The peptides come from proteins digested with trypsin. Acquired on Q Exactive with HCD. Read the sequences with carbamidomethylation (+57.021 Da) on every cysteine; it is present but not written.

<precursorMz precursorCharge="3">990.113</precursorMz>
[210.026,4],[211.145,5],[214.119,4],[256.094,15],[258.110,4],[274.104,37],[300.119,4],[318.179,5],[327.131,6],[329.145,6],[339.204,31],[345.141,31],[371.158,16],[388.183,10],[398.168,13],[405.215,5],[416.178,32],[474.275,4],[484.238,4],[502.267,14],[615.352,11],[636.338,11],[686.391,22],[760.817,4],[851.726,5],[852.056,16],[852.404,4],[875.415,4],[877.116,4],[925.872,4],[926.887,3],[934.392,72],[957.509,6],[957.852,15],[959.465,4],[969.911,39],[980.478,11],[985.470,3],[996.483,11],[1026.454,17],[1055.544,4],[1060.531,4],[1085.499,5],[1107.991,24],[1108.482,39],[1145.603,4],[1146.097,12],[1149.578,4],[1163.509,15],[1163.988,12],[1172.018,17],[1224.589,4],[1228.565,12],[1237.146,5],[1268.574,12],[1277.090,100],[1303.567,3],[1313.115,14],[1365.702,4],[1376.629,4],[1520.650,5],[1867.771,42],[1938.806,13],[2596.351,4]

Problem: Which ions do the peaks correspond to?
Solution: y3 318.179, y9 1085.499, y11 1303.567, y13 1520.650, y13 2+ 760.817, y16 1867.771, y16 2+ 934.392, y17 1938.806, y17 2+ 969.911, y18 2+ 1026.454, y19 2+ 1107.991, y20 2+ 1172.018, y21 2+ 1228.565, y22 2+ 1277.090, b3 274.104, b4 345.141, b5 416.178, b23 2+ 1268.574, y16-NH3 2+ 925.872, y20-NH3 2+ 1163.509, b3-H2O 256.094, b4-H2O 327.131, b5-H2O 398.168, a5 388.183, internal PL 211.145, internal DAA 258.110, internal PLQ 339.204, internal LQY 405.215, internal PLQY 502.267, internal PLQYL 615.352, internal PLQYLA 686.391

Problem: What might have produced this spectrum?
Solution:
#1 ASDAAPLQYLAPYSGCSMGEYFRDNGK (0.99)

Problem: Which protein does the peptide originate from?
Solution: ATP synthase F(1) complex subunit alpha, mitochondrial (Atp5f1a, Q03265), residues 279 to 305.

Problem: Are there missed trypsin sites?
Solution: 1 found, after R23.

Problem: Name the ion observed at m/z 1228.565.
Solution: For m/z 1228.565, the assignment is y21 2+: the last 21 residues (LQYLAPYSGCSMGEYFRDNGK), charge 2+.